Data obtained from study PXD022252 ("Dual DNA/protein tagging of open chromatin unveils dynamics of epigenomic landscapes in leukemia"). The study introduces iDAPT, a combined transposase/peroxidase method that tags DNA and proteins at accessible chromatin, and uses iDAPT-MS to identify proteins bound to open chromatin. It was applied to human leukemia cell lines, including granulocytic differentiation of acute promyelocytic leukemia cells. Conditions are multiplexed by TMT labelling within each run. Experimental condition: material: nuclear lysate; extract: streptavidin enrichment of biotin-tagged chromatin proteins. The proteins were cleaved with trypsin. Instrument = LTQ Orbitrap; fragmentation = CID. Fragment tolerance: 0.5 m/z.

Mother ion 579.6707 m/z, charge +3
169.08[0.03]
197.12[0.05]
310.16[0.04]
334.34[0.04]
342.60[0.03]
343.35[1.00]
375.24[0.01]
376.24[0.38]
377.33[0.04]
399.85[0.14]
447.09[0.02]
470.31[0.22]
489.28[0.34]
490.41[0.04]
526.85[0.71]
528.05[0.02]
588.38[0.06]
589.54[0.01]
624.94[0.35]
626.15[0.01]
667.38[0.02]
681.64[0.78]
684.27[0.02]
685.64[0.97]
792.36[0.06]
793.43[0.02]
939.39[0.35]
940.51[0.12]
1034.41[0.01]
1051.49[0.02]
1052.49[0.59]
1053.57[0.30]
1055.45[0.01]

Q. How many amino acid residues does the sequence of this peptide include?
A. Number of residues: 11.

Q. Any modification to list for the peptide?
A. Yes - a TMT 6/10/11-plex tag on the N-terminus and a TMT 6/10/11-plex tag on K11.

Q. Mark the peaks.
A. y1 +K[TMT6plex] = 376.24, y2 +L = 489.28, y3 +V = 588.38, y4 +P = 685.64, y4^2 = 343.35, y5^2 +L = 399.85, b5 = 792.36, b6 +F = 939.39, b6^2 = 470.31, b7 +L = 1052.49, b7^2 = 526.85, b9^2 +PV = 624.94, b10^2 +L = 681.64, y1 iso1 = 377.33, y2 iso1 = 490.41, y3 iso1 = 589.54, b5 iso1 = 793.43, b6 iso1 = 940.51, b7 iso1 = 1053.57

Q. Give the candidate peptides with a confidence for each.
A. [TMT6plex]-NFDDAFLPVLK[TMT6plex], near certain

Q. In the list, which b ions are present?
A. b5, b6, b7, b9 and b10.

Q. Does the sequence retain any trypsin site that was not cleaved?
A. No.